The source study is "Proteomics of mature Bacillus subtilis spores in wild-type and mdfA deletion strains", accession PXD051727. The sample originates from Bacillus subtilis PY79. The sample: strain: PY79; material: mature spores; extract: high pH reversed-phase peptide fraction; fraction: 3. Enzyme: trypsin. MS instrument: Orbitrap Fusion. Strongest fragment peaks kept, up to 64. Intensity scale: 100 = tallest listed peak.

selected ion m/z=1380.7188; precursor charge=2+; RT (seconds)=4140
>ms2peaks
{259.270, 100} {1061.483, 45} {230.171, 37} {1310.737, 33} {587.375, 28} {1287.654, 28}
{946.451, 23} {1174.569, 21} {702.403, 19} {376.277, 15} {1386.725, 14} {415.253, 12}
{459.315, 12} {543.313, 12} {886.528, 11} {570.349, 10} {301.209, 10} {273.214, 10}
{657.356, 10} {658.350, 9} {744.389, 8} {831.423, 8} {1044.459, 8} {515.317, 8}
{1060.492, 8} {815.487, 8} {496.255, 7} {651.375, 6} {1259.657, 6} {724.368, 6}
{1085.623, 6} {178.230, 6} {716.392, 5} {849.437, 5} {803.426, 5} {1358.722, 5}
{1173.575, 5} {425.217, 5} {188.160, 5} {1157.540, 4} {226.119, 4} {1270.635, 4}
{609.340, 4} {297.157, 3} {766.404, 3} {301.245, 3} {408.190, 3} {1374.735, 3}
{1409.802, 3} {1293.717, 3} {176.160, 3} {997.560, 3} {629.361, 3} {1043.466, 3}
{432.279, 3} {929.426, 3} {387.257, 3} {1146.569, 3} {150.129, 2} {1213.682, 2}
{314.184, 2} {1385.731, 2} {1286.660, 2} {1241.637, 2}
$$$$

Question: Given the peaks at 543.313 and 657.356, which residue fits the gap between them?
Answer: Spacing 114.043 -> asparagine (N), residue mass 114.043.

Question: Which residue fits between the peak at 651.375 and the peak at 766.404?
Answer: The observed gap, 115.029, agrees with the residue mass of aspartate (D), 115.027.

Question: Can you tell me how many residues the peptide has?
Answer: Its length is 22 residues.

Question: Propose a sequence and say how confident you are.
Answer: [+229.1629]-ANQNSSN[+0.9840]DLLVPGAAQAIDQM[+15.9949]K[+229.1629] [99%]

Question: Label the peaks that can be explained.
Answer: 226.119 internal-PGA | 230.171 intact tag | 273.214 a(1) | 297.157 internal-PGAA | 301.209 b(1) | 376.277 y(1) | 387.257 a(2) | 415.253 b(2) | 425.217 internal-PGAAQ | 459.315 y(2)-CH4SO | 496.255 internal-PGAAQA | 515.317 a(3) | 543.313 b(3) | 587.375 y(3)-CH4SO | 629.361 a(4) | 651.375 y(3) | 657.356 b(4) | 702.403 y(4)-CH4SO | 716.392 a(5) | 744.389 b(5) | 766.404 y(4) | 803.426 a(6) | 815.487 y(5)-CH4SO | 831.423 b(6) | 886.528 y(6)-CH4SO | 929.426 b(7)-NH3 | 946.451 b(7) | 1043.466 b(8)-H2O | 1044.459 b(8)-NH3 | 1061.483 b(8) | 1085.623 y(8)-CH4SO | 1146.569 a(9) | 1157.540 b(9)-NH3 | 1174.569 b(9) | 1213.682 y(10)-CH4SO | 1259.657 y(10)-H2O | 1270.635 b(10)-NH3 | 1287.654 b(10) | 1310.737 y(11)-CH4SO | 1358.722 a(11) | 1374.735 y(11) | 1386.725 b(11) | 1409.802 y(12)-CH4SO

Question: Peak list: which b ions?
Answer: b1, b2, b3, b4, b5, b6, b7, b8, b9, b10 and b11.